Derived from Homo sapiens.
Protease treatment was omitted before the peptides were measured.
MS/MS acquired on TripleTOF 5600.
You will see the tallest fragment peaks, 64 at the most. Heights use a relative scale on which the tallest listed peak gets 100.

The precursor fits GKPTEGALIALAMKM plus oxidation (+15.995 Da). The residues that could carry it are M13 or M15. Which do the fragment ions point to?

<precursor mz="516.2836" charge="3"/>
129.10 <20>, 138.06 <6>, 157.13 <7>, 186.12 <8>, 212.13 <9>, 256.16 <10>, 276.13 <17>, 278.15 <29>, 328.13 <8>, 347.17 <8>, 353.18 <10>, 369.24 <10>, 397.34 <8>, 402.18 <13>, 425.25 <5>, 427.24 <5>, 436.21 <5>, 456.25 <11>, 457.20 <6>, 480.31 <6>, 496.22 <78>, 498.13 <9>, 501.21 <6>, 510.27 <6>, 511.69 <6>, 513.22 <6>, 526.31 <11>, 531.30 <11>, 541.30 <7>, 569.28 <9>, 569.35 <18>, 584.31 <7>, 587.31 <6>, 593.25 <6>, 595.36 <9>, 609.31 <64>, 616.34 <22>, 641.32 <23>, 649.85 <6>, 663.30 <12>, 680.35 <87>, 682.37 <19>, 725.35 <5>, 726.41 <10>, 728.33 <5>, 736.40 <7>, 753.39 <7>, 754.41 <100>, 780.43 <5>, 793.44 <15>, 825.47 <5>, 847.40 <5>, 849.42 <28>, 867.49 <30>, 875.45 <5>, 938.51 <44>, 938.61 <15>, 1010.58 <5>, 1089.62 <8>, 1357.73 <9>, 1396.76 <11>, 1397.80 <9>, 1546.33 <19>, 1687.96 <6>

The modification must be on M13, not on M15, to fit y2 at 278.15 and b14 at 1397.80. The modified site is M13, giving GKPTEGALIALAM[Oxidation]KM.

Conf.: near certain, 98%
Matched peaks:
256.16: int. ALA
278.15: y2
347.17: int. AM[Oxidation]K
369.24: int. ALIA
425.25: b9-H2O++
496.22: y4
510.27: precursor-H2O+++
526.31: b11++
609.31: y5
616.34: y6-CH4SO
641.32: b7
663.30: y6-NH3
680.35: y6
726.41: a8
736.40: b8-H2O
754.41: b8
793.44: y7
867.49: b9
938.51: b10
1397.80: b14